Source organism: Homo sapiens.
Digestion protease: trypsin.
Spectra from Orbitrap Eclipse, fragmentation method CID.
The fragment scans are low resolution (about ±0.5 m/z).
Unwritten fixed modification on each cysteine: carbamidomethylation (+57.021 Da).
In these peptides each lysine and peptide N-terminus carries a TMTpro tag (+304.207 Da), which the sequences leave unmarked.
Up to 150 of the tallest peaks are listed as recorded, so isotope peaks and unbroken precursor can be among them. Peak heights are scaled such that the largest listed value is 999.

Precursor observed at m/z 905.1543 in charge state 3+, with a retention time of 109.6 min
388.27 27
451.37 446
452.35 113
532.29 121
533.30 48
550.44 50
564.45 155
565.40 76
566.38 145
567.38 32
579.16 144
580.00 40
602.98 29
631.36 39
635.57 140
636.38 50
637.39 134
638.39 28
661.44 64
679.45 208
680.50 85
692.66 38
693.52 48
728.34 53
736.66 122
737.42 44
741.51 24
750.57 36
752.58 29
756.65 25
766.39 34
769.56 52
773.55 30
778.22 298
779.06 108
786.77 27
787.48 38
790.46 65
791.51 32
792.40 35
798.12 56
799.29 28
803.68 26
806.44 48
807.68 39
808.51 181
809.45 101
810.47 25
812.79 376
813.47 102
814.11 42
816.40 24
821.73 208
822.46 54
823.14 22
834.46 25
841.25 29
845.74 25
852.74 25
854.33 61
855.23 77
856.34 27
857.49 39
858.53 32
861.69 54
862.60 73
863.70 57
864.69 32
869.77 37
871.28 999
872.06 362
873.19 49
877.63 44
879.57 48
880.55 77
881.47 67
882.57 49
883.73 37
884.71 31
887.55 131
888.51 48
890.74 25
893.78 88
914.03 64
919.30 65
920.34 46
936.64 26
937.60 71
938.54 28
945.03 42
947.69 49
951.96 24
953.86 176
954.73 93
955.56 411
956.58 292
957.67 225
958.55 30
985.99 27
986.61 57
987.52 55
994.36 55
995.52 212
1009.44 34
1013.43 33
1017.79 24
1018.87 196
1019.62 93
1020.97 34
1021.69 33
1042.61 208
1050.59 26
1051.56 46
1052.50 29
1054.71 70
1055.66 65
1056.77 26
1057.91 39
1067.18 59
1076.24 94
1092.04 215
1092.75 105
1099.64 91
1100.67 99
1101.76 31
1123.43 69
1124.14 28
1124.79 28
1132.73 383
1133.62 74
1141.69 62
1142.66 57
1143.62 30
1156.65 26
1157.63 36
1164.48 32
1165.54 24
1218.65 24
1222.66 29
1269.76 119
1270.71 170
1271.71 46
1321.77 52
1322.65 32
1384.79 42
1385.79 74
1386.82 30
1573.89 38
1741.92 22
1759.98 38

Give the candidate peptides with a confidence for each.
FLYEELGLDSTSVFEDLK
Confidence: 99%
Not ruled out: -

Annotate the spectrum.
  451.37 y_1
  564.45 y_2
  635.57 b_8(2+)
  661.44 y_3-18
  679.45 y_3
  680.50 y_3 iso1
  736.66 b_10(2+)
  778.22 b_11-18(2+)
  790.46 y_4-18
  808.51 y_4
  809.45 y_4 iso1
  821.73 b_12-18(2+)
  857.49 b_4
  871.28 b_13-18(2+)
  937.60 y_5-18
  953.86 b_14(2+)
  955.56 y_5
  956.58 y_5 iso1
  986.61 b_5
  1054.71 y_6
  1099.64 b_6
  1141.69 y_7
  1156.65 b_7
  1269.76 b_8
  1384.79 b_9